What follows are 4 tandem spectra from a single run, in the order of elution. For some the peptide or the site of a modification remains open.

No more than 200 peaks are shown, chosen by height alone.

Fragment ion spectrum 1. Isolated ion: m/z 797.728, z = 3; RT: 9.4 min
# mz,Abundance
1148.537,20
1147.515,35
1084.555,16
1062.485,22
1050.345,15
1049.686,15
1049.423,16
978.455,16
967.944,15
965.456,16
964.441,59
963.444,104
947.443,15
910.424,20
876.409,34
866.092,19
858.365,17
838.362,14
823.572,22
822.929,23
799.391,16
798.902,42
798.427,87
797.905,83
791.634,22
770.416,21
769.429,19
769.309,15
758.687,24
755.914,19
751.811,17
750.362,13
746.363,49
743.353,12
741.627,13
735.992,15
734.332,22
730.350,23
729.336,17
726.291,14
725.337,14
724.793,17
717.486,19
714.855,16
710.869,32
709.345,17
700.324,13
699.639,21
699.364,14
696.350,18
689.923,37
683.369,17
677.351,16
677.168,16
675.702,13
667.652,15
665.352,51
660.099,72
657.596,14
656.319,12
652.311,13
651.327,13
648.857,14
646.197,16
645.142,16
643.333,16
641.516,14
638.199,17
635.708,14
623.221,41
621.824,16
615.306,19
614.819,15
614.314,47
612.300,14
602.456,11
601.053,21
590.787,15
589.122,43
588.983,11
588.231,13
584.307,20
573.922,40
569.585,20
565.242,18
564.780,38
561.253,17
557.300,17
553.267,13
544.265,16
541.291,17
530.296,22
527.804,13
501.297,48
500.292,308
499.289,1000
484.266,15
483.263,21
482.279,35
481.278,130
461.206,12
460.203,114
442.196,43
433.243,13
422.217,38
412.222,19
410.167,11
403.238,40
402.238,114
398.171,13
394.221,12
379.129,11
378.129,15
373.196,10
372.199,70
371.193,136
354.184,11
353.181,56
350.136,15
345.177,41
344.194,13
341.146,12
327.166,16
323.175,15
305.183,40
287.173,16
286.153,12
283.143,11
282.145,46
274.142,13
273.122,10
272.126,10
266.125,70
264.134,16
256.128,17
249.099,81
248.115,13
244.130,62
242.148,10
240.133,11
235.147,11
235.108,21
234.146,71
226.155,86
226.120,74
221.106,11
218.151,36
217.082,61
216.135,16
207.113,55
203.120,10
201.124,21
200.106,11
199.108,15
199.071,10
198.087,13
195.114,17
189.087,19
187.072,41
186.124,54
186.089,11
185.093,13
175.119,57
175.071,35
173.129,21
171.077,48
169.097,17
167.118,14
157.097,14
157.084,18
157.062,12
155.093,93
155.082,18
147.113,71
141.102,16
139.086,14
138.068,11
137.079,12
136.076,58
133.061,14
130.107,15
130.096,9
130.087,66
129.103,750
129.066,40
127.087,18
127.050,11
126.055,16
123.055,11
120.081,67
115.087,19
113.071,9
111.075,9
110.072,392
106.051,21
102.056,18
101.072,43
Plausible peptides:
* TDKDTGKPKGEATVSFDDPPSAK	firm, 99%
Monoisotopic mass: 2390.1601 Da
Matched intensity: 48%
Ion assignments: 499.289 = y5, 129.103 = y1-H2O, 500.292 = y5 M+1, 481.278 = y5-H2O, 460.203 = b4, 402.238 = y4, 963.444 = y9, 147.113 = y1, 120.081 = imm(F), 130.087 = y1-NH3, 217.082 = b2, 964.441 = y9 M+1, 353.181 = PPSA internal, 746.363 = b7, 501.297 = y5 M+2, 614.314 = y6, 282.145 = PPS internal, 442.196 = b4-H2O, 345.177 = b3, 305.183 = y3, 403.238 = y4 M+1, 422.217 = b8++, 218.151 = y2, 482.279 = y5-H2O M+1, 876.409 = y8, 822.929 = b16-H2O++, 201.124 = y2-NH3, 584.307 = PKGEAT internal, 189.087 = a2, 412.222 = PKGE internal, 102.056 = imm(E), 729.336 = y7, 561.253 = b5, 256.128 = PSA internal, 287.173 = y3-H2O, 327.166 = b3-H2O, 264.134 = PPS-H2O internal, 378.129 = FDD internal, 130.107 = y1-H2O M+1, 350.136 = SFD internal, 461.206 = b4 M+1, 354.184 = PPSA internal M+1, 272.126 = b5-H2O++, 199.071 = b2-H2O

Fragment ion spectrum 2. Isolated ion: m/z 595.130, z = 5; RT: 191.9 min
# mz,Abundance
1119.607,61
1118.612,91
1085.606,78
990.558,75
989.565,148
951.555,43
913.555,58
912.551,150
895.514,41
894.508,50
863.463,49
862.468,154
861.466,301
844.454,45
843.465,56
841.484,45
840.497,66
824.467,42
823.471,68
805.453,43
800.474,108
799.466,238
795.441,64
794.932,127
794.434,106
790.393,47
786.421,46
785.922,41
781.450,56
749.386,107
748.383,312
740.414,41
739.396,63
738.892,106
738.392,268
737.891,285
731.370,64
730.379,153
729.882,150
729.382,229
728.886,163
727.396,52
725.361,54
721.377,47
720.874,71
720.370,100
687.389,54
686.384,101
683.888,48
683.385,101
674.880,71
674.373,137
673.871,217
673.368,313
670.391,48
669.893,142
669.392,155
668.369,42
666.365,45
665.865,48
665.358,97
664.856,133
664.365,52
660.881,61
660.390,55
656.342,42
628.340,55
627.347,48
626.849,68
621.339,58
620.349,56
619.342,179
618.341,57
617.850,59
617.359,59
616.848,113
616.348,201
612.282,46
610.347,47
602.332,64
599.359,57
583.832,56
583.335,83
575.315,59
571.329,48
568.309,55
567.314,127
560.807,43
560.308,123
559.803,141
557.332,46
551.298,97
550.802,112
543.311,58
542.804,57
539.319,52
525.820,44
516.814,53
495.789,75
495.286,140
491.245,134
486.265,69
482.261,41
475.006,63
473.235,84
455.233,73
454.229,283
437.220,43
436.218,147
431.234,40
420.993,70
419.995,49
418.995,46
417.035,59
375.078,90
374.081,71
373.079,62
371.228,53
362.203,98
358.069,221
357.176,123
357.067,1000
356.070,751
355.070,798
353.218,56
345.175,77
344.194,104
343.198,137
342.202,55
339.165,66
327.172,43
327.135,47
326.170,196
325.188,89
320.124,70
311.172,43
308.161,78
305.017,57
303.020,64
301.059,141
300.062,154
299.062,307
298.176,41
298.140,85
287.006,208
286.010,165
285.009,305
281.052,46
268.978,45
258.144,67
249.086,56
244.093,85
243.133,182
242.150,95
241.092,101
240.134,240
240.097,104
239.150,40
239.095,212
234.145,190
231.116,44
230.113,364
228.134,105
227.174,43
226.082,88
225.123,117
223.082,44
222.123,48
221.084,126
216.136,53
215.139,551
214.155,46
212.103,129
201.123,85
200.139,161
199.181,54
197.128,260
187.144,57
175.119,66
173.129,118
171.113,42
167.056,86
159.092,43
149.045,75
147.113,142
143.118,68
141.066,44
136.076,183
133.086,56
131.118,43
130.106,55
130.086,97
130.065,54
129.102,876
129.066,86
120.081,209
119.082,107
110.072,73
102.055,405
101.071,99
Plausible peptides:
* ELTQIKQ(deam)KVDSLLENLEKIEKEQSK	fair, 70%
* ELTQIKQKVDSLLENLEKIEKEQSK at M+1	speculative, 25%
Ion assignments, taking the likeliest candidate: 129.102 = y1-H2O, 215.139 = a2, 102.055 = a1, 673.368 = y11++, 748.383 = y6, 861.466 = y7, 737.891 = y12++, 454.229 = b4-H2O, 738.392 = y12++ M+1, 729.382 = y12-NH3++, 673.871 = y11++ M+1, 616.348 = y10++, 326.170 = b3-H2O, 234.145 = y2, 243.133 = b2, 619.342 = y5, 728.886 = y12-H2O++, 862.468 = y7 M+1, 730.379 = y12-NH3++ M+2, 729.882 = y12-NH3++ M+1, 989.565 = y8, 147.113 = y1, 559.803 = y9++, 495.286 = y8++, 674.373 = y11++ M+2, 343.198 = LTQ internal, 491.245 = y4, 664.856 = y11-NH3++, 794.932 = y13++ M+1, 567.314 = b5-H2O, 357.176 = LEN internal, 560.308 = y9++ M+1, 225.123 = b2-H2O, 616.848 = y10++ M+1, 550.802 = y9-H2O++, 749.386 = y6 M+1, 738.892 = y12++ M+2, 794.434 = y13++, 344.194 = y3-H2O, 101.071 = imm(Q), 362.203 = y3, 130.086 = y1-NH3, 665.358 = y11-NH3++ M+1, 551.298 = y9-H2O++ M+1, 1118.612 = y9, 325.188 = LTQ-H2O internal, 473.235 = y4-H2O, 345.175 = y3-NH3, 495.789 = y8++ M+1, 455.233 = b4-H2O M+1, 674.880 = y11++ M+3, 339.165 = LEN-H2O internal, 795.441 = y13++ M+2, 739.396 = y12++ M+3, 1119.607 = y9 M+1, 843.465 = y7-H2O, 620.349 = y5 M+1, 130.106 = y1-H2O M+1, 371.228 = IKQ(deam) internal, 216.136 = y2-H2O, 664.365 = y11-H2O++, 665.865 = y11-NH3++ M+2, 786.421 = y13-NH3++ M+1, 666.365 = y11-NH3++ M+3, 327.172 = b3-H2O M+1, 560.807 = y9++ M+2, 785.922 = y13-NH3++, 431.234 = y7++

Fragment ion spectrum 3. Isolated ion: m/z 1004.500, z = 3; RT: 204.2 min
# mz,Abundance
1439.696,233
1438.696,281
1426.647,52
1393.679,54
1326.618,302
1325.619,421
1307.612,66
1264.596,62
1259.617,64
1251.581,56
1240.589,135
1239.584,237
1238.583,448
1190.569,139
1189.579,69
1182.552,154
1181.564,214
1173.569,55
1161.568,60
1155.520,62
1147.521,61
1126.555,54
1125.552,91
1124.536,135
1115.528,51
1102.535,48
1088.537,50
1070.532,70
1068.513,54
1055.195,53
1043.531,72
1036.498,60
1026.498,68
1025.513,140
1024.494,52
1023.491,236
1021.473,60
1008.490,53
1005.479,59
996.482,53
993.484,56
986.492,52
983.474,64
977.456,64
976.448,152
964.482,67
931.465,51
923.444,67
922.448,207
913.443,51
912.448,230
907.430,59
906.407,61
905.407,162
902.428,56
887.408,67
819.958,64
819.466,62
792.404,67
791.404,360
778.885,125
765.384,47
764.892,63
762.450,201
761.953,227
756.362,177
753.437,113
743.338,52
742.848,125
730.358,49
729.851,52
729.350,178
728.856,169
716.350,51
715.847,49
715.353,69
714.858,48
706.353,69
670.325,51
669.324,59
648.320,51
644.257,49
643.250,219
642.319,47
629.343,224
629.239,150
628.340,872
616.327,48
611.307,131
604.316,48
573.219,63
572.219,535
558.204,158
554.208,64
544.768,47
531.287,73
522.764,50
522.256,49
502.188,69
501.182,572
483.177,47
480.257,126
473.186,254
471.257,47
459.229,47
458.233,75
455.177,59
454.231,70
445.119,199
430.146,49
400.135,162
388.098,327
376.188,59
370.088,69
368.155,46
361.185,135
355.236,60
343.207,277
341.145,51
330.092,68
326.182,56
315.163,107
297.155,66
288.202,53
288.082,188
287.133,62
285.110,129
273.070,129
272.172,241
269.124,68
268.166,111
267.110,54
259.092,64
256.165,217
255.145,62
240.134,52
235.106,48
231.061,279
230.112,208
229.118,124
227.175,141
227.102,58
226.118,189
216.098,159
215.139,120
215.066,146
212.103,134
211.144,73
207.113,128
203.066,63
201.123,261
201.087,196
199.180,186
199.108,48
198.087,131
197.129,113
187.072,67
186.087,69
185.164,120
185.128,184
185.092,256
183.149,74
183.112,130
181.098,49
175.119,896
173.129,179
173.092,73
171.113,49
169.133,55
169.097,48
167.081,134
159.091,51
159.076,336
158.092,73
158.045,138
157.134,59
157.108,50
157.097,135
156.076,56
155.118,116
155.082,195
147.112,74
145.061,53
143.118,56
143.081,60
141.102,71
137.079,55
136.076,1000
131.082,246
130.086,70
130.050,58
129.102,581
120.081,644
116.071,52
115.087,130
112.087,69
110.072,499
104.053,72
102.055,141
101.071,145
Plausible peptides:
* (carb)-DIDIRKDLYANNVLSGGTTMYPGIADR	good, 90%
Monoisotopic mass: 3010.4818 Da
Matched intensity: 33%
Ion assignments: 136.076 = imm(Y), 175.119 = y1, 628.340 = y6, 1238.583 = y12, 1325.619 = y13, 791.404 = y7, 1326.618 = y13 M+1, 1438.696 = y14, 1239.584 = y12 M+1, 1023.491 = y9, 1439.696 = y14 M+1, 629.343 = y6 M+1, 1181.564 = y11, 922.448 = y8, 729.350 = b12-NH3++, 728.856 = b12-H2O++, 905.407 = y8-NH3, 216.098 = GGT internal, 1124.536 = y10, 1240.589 = y12 M+2, 361.185 = y3, 198.087 = GGT-H2O internal, 611.307 = y6-NH3, 778.885 = b13-NH3++, 268.166 = PGI internal, 315.163 = LSGG internal, 158.092 = y1-NH3, 531.287 = y5, 104.053 = imm(M), 454.231 = PGIAD internal, 112.087 = imm(R-NH3), 923.444 = y8 M+1, 792.404 = y7 M+1, 1307.612 = y13-H2O, 906.407 = y8-NH3 M+1, 137.079 = imm(Y) M+1, 1024.494 = y9 M+1, 729.851 = b12-NH3++ M+1, 986.492 = b18-NH3++, 157.108 = y1-H2O, 730.358 = b12-NH3++ M+2, 181.098 = y3++, 1102.535 = b20-NH3++

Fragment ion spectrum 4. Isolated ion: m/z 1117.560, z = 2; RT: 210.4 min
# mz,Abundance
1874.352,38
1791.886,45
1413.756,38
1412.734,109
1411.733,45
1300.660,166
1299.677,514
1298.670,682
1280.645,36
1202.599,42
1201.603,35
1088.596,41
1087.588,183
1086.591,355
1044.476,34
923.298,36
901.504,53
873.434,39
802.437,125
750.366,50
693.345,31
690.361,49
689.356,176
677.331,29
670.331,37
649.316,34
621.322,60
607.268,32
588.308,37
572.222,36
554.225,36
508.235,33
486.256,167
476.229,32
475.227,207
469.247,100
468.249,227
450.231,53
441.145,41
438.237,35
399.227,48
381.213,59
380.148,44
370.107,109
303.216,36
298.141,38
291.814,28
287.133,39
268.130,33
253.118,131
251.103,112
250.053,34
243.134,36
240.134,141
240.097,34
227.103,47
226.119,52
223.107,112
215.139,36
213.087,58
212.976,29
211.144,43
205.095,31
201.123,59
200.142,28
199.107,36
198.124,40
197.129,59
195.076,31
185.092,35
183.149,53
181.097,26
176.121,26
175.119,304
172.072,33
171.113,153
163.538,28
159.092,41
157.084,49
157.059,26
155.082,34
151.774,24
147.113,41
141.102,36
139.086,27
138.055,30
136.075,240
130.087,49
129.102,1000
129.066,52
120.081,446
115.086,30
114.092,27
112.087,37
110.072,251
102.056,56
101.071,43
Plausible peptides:
* SVEKSYELPDGQVITIGNER	good, 90%
Monoisotopic mass: 2233.1226 Da
Matched intensity: 38%
Ion assignments: 1298.670 = y12, 1299.677 = y12 M+1, 1086.591 = y10, 175.119 = y1, 136.075 = imm(Y), 475.227 = y4, 1087.588 = y10 M+1, 689.356 = y6, 802.437 = y7, 102.056 = imm(E), 901.504 = y8, 690.361 = y6 M+1, 1411.733 = y13, 101.071 = imm(Q), 1202.599 = y11 M+1, 1088.596 = y10 M+2, 287.133 = y2-NH3, 298.141 = b3-H2O, 588.308 = y5, 112.087 = imm(R-NH3), 1280.645 = y12-H2O, 1201.603 = y11, 476.229 = y4 M+1, 176.121 = y1 M+1

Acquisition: Species of origin: Homo sapiens. Sample details: material: peripheral blood mononuclear cells; treatment: inflammatory stimulation plus dexamethasone; extract: nuclear proteins; method: Q Exactive LC-MS/MS. Fragmentation was carried out by HCD.